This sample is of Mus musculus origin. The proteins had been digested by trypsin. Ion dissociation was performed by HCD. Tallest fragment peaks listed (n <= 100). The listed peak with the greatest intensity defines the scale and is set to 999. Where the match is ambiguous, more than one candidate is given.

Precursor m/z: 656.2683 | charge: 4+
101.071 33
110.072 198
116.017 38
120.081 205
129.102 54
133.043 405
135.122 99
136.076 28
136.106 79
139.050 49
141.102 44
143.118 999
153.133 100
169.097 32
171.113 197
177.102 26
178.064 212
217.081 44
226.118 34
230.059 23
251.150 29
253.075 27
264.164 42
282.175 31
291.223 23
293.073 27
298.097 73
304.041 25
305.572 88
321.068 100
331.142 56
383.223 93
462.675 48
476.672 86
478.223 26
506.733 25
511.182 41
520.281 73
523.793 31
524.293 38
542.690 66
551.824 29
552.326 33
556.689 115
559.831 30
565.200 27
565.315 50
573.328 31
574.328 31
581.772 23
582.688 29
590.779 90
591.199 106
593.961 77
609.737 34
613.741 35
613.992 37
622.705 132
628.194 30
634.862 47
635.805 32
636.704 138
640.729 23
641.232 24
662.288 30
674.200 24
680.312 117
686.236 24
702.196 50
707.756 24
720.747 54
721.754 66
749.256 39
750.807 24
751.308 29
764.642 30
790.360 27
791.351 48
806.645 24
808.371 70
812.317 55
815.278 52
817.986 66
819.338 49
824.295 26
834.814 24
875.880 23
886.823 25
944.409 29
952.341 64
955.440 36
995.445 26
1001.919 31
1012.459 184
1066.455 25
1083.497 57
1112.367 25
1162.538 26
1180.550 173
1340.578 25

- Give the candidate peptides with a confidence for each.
  AVC(+57.02)C(+57.02)EDHIHC(+57.02)C(+57.02)PAGFQC(+57.02)HTEK(+6.02)
Reliability: firm, 99%

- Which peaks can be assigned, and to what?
  153.133 = y1 | 282.175 = y2 | 383.223 = y3 | 520.281 = y4 | 680.312 = y5 | 808.371 = y6 | 955.440 = y7 | 478.223 = y7 2+ | 1012.459 = y8 | 506.733 = y8 2+ | 1083.497 = y9 | 1180.550 = y10 | 590.779 = y10 2+ | 1340.578 = y11 | 750.807 = y12 2+ | 819.338 = y13 2+ | 875.880 = y14 2+ | 944.409 = y15 2+ | 1001.919 = y16 2+ | 764.642 = y18 3+ | 817.986 = y19 3+ | 613.741 = y19 4+ | 171.113 = b2 | 331.142 = b3 | 721.754 = b11 2+ | 135.122 = y1-H2O | 136.106 = y1-NH3 | 264.164 = y2-H2O | 790.360 = y6-H2O | 791.351 = y6-NH3 | 1162.538 = y10-H2O | 581.772 = y10-H2O 2+ | 143.118 = a2 | 141.102 = int(PA-CO) | 169.097 = int(PA) | 226.118 = int(PAG) | 251.150 = int(HI) | 293.073 = int(C(+57.02)C(+57.02)-CO) | 298.097 = int(HC(+57.02)) | 321.068 = int(C(+57.02)C(+57.02)) | 101.071 = Q immonium | 110.072 = H immonium | 120.081 = F immonium | 133.043 = C(cam) immonium | 613.992 = y19 4+ iso1 | 751.308 = y12 2+ iso1